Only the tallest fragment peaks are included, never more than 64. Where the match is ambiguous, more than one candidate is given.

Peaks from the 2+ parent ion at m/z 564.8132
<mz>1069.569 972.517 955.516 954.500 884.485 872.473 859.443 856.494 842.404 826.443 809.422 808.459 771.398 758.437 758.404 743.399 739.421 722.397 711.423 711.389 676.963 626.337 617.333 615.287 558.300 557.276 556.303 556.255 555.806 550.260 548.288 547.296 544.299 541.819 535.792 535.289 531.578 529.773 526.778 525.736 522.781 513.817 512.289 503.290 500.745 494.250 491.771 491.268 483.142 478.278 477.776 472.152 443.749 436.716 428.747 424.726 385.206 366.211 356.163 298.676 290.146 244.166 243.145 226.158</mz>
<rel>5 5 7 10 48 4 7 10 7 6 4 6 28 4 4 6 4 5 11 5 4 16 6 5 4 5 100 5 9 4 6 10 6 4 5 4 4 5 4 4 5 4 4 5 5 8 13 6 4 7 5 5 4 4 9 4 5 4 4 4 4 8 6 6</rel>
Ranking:
* RLQNNLSQR | 99%
Mods: none
Formula: C45H81N19O15
Calculated monoisotopic mass: 1127.6160 Da
Precursor error: -3.6 ppm
Intensity explained: 39%
Bonds covered: 7 of 8
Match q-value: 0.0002
Fragment matches:
y4	503.290
y5 +N	617.333
y7 +QN	859.443
y8 +L	972.517
b4	512.289
b5 +N	626.337
b6 +L	739.421
b7 +S	826.443
b8 +Q	954.500
y4-18^2	243.145
y7-17	842.404
b6-17	722.397
b7-17	809.422
a6	711.423
p-18^2	555.806
p-17^2	556.303

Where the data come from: Organism(s): Flavobacterium sp. F52. Experimental condition: strain: DSM2064 (UW101); material: whole cells; medium: minimal A medium with xyloglucan. The proteins were cleaved with trypsin. Data acquired on Orbitrap Fusion.